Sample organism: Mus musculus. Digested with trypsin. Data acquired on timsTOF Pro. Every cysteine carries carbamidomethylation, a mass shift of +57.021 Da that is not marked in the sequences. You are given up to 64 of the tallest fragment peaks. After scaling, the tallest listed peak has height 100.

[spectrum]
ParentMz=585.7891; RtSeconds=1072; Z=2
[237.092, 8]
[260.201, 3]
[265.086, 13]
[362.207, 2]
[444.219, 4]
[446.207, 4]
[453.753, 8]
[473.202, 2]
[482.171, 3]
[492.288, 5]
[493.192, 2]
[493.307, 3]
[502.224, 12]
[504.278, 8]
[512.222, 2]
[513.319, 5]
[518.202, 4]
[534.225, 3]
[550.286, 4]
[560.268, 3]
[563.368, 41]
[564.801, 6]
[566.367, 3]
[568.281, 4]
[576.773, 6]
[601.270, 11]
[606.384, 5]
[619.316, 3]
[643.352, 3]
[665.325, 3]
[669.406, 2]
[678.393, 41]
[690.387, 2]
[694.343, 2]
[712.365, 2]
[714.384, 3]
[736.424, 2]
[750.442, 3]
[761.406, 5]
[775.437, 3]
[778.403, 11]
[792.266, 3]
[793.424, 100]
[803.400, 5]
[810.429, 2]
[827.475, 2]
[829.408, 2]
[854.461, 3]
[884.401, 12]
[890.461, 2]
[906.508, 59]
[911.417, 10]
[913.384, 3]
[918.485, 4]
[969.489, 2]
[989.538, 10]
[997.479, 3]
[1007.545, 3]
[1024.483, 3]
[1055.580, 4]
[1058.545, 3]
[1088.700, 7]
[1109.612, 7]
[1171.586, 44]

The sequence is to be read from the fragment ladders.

The precursor ion (m/z 585.7891, charge 2+) has a neutral mass of 1169.564 Da.

y ladder, starting at 19.018 for water plus a proton, read from the C-terminus:
y2 260.201: +241.183 = a mass that would fit K + L/I
y4 563.368: +303.167 = a mass that would fit F + R
y5 678.393: +115.025 = D
y6 793.424: +115.031 = D
y7 906.508: +113.084 = L/I
y8 1007.545: +101.037 = T
From the last y ion to the whole peptide (MH+): 163.03 = M(+31.99)

Beginning at a proton (1.007), read the b ions from the N-terminus:
b ion 265.086: +264.079 = a gap (residues unknown)
b ion 493.192: +228.106 = a mass that would fit D + L/I, or E + V, or M + P
b ion 1024.483: +531.291 = a gap (residues unknown)
End of the b ladder to MH+ - H2O: 128.08 = K

Across the two ladders, b 1024.483 to the complement of y 260.201: 113.11 = L/I

These steps get as far as M[Dioxidation]TLDD<303.167>LK, leaving the gaps open. L stands for leucine or isoleucine, which have the same mass.

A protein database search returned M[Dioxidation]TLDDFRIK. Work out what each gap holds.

The gap of 303.167 is FR, calculated 303.170.
The whole peptide comes to 1169.575 Da, against 1169.564 measured.

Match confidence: 0.90
Fragment annotation:
- 237.09: a2
- 260.20: y2
- 265.09: b2
- 453.75: y7++
- 493.19: b4
- 504.28: y8++
- 563.37: y4
- 678.39: y5
- 793.42: y6
- 906.51: y7
- 989.54: y8-H2O
- 1007.55: y8
- 1024.48: b8